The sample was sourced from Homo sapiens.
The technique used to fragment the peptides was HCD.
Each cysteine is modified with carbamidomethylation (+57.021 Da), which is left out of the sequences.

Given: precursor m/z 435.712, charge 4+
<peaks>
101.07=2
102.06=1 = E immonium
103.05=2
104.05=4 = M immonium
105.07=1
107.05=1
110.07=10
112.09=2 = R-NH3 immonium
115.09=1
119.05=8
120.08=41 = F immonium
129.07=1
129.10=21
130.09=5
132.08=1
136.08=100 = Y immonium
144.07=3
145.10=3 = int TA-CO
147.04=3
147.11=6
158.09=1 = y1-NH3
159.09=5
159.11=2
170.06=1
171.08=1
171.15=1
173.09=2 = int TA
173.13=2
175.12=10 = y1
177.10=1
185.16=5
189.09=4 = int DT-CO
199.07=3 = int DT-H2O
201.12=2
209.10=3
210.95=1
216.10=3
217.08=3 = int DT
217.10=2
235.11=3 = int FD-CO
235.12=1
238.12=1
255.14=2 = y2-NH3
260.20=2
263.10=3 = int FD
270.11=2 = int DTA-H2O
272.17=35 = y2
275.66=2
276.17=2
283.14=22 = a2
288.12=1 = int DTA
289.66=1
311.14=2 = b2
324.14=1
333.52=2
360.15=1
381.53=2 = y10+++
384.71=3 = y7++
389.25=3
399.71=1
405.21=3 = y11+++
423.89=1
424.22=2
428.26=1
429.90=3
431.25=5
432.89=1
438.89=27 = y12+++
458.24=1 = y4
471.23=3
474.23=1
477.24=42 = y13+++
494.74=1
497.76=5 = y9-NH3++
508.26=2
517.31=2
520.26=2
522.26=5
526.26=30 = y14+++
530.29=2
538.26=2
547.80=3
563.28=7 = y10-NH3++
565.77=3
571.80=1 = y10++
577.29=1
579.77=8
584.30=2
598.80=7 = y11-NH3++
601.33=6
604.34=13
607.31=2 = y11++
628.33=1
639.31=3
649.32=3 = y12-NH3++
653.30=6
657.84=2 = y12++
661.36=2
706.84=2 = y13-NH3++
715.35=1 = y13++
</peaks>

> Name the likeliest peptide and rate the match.
YFDTAMSRPGRGEPR - high